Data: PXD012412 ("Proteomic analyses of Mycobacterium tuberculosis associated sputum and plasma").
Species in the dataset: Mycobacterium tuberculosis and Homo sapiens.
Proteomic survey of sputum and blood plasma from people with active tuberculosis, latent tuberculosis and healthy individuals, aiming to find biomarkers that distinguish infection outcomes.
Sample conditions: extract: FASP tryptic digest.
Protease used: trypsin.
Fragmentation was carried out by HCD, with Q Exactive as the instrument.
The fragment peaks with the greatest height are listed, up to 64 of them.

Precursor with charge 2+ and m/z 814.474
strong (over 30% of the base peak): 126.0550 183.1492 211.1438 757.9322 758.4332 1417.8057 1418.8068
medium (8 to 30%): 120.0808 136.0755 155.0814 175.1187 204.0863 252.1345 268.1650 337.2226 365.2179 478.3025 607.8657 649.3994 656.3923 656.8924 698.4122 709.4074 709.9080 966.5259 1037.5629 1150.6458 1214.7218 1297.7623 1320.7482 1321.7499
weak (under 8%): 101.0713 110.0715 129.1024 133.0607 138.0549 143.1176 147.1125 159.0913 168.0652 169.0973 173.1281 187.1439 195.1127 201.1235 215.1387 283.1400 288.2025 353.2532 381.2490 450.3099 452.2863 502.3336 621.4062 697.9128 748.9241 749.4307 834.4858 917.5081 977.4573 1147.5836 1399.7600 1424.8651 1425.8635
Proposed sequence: LPPGLLAN(hexnac)FTLLR
Chance of being right: 0.90
Modified residues: an N-acetylhexosamine on N8 | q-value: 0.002 | From protein: Leucine-rich alpha-2-glycoprotein (LRG1, P02750) | Protein positions: 179-191 | Protein's organism: Homo sapiens | Observed mass: 1626.933 Da
Matched peaks:
| m/z | ion |
|---|---|
| 120.0808 | imm F |
| 155.0814 | internal PG |
| 175.1187 | y1 |
| 183.1492 | a2 |
| 187.1439 | internal TL-CO |
| 195.1127 | internal PP |
| 211.1438 | b2 |
| 215.1387 | internal TL |
| 252.1345 | internal PPG |
| 268.1650 | internal PGL |
| 288.2025 | y2 |
| 337.2226 | a4 |
| 365.2179 | b4 |
| 381.2490 | internal PGLL |
| 450.3099 | a5 |
| 452.2863 | internal PGLLA |
| 478.3025 | b5 |
| 502.3336 | y4 |
| 649.3994 | y5 |
| 709.4074 | y11++ |
| 709.9080 | y11++ iso1 |
| 748.9241 | y12-H2O++ |
| 749.4307 | y12-H2O++ iso1 |
| 757.9322 | y12++ |
| 758.4332 | y12++ iso1 |
| 966.5259 | y6 |
| 1037.5629 | y7 |
| 1150.6458 | y8 |
| 1320.7482 | y10 |
| 1321.7499 | y10 iso1 |
| 1417.8057 | y11 |
| 1418.8068 | y11 iso1 |